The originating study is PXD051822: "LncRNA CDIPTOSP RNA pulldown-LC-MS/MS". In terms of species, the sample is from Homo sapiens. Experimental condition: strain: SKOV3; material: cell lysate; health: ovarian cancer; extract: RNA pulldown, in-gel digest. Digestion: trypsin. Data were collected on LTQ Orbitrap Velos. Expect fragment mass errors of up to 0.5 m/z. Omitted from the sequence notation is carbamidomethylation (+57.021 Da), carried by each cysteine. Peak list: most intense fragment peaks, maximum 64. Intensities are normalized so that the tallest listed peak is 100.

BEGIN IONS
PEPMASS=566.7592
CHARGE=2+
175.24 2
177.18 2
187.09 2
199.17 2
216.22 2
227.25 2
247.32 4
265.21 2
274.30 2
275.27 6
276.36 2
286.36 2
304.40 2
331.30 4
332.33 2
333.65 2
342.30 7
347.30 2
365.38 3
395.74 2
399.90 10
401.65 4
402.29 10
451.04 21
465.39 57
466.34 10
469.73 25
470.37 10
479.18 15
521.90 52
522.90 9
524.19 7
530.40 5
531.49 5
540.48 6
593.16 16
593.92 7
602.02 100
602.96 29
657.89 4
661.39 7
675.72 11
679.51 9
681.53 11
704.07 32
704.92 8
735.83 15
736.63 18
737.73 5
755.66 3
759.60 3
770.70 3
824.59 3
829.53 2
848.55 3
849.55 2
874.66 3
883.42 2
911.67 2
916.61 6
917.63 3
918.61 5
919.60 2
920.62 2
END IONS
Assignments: y3+ 451.04, y4+ 521.90, y4+ iso1 522.90, b4+ 524.19, b5-H2O+ 593.16
Peptide call: FM(ox)TQSAFER (confidence 90%)
Modifications: oxidation on M2 | Formula: C49H73N13O16S | Error: +1.7 ppm | Backbone bonds with an ion: 3 of 8 | Protein: Protein TANC1 (TANC1, Q9C0D5) | Species: Homo sapiens | Observed mass: 1131.504 Da